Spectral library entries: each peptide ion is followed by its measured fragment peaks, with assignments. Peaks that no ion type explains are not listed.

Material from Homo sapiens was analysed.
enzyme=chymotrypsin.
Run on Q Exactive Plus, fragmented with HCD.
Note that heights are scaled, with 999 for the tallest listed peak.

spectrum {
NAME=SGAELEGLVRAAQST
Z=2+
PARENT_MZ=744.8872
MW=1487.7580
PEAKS
• 902.505	999 y9
• 1031.548	842 y10
• 345.140	482 b4
• 216.098	475 b3
• 732.400	400 y7
• 1144.632	385 y11
• 633.331	366 y6
• 317.145	223 y3-18
• 201.087	216 internal-AE
• 145.061	207 b2
• 1154.618	195 b12
• 458.224	194 b5
• 327.130	188 b4-18
• 430.230	155 a5
• 1013.540	143 y10-18
• 207.097	142 y2
• 189.087	139 y2-18
• 845.486	137 y8
• 1282.672	131 b13
• 101.071	126 imm. Q
• 1012.539	122 b10
• 243.134	121 internal-EL
• 440.214	115 b5-18
• 102.055	108 y1-18
• 215.139	107 internal-EL-28
• 258.108	104 internal-GAE
• 884.487	83 y9-18
• 1126.622	77 y11-18
• 120.066	76 y1
• 587.264	71 b6
• 569.255	70 b6-18
• 1083.577	70 b11
• 314.173	63 internal-AEL
• 757.375	63 b8
• 200.103	60 internal-AQ
• 1014.528	57 y10-17
• 198.087	56 b3-18
• 1273.664	53 y12
• 129.066	52 internal-GA
}
Match confidence: 99%